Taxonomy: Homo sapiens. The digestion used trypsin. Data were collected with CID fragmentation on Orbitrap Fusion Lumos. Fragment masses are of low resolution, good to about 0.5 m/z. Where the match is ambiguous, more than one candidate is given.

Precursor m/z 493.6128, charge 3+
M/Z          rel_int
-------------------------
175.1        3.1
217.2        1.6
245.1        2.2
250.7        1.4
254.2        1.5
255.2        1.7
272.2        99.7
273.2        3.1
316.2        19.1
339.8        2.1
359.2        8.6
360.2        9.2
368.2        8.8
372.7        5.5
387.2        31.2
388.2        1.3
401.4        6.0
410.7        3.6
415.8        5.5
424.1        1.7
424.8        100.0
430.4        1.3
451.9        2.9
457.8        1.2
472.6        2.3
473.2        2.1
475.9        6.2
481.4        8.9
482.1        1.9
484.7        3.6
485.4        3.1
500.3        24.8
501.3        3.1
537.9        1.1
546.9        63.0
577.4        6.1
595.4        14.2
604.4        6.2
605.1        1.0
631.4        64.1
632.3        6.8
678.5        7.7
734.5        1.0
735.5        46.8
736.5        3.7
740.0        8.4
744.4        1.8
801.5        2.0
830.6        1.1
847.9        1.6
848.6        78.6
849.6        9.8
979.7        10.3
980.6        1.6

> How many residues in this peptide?
11 residues long.

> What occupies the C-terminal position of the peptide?
Arginine [R].

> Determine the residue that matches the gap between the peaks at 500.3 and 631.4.
The spacing of 131.1 matches methionine (M), whose residue mass is 131.0.

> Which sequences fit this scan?
[TMT6plex]-SIFTGLMIDPR
Conf.: 0.99

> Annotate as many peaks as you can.
y1 +R at 175.1, y2 +P at 272.2, y3 +D at 387.2, y4 +I at 500.3, y5 +M at 631.4, y5²⁺ at 316.2, y6²⁺ +L at 372.7, y7 +G at 801.5, y7²⁺ at 401.4, y8²⁺ +T at 451.9, b3 +[TMT6plex]-SIF at 577.4, b4 +T at 678.5, b4²⁺ at 339.8, b5 +G at 735.5, b5²⁺ at 368.2, b6 +L at 848.6, b6²⁺ at 424.8, b7 +M at 979.7, b8²⁺ +I at 546.9, b9²⁺ +D at 604.4, b5-H2O²⁺ at 359.2, b6-H2O²⁺ at 415.8, b7-H2O²⁺ at 481.4, b9-H2O²⁺ at 595.4, y3 13C at 388.2, y4 13C at 501.3, y5 13C at 632.3, b5 13C at 736.5, b6 13C at 849.6, b7 13C at 980.6

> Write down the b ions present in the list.
b3, b4, b5, b6, b7, b8 and b9.

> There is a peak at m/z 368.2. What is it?
The identity of the m/z 368.2 peak is b5²⁺: the first 5 residues (SIFTG), charge 2+.